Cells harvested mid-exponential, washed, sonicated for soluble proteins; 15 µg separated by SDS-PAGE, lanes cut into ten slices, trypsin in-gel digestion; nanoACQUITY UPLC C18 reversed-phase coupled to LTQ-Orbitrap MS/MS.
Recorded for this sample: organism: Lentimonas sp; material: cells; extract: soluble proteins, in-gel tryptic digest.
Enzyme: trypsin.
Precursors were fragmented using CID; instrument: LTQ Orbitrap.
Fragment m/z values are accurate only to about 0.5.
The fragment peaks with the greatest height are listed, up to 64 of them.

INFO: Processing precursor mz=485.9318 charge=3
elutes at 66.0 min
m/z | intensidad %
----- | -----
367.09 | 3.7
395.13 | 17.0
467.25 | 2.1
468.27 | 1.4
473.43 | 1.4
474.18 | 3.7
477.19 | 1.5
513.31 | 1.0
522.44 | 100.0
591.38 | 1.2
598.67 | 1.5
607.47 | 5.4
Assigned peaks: 474.18 is y8^2, 522.44 is y9^2, 607.47 is y11^2, 395.13 is b4-18
Sequences that fit: {"ELGLPNIKDATER": 0.90}
Modified residues: none
Calculated mass: 1454.7729 Da
Precursor error: +0.5 ppm
Intensity explained: 90%
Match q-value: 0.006
Stretches of unproven order: E1-L2, G3-L4, N6-R13